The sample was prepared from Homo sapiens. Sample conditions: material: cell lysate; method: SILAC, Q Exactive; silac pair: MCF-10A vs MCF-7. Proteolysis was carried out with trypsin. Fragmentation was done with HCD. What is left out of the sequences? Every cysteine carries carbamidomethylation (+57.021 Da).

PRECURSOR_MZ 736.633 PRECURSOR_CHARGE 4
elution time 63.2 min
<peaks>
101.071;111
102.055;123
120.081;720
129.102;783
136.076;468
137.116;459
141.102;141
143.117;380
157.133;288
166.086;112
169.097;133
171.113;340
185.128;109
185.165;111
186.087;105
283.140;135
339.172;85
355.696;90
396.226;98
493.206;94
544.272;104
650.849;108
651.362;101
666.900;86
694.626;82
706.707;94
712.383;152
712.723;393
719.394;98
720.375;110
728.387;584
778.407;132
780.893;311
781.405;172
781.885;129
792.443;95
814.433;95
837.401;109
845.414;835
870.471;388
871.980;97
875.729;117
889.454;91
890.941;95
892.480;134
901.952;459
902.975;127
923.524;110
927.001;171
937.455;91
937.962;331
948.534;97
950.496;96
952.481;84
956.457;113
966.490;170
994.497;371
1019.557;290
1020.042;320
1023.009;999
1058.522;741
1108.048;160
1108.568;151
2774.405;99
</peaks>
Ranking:
1. AIKNDSVVAGGGAIEMELSKYLRDYSR via the M+1 peak, 0.90
Modified residues: none | Molecular formula: C127H208N36O42S | Explained intensity: 39% | Backbone bonds with an ion: 9 of 26 | Source protein: T-complex protein 1 subunit eta (CCT7, Q99832) | Residues: 399-425 | Organism: Homo sapiens | Order not fixed by the main ion series: A1-I2, K3-V7, G11-A13, M16-E17, L18-R27
Fragment ions: 650.85: y10++ | 780.89: y12++ | 845.41: y13++ | 901.95: y14++ | 994.50: y17++ | 1023.01: y18++ | 1058.52: y19++ | 1108.05: y20++ | 185.13: b2+ | 728.39: b7+ | 355.70: b7-H2O++ | 157.13: a2+ | 186.09: internal AGG | 102.06: immonium E | 136.08: immonium Y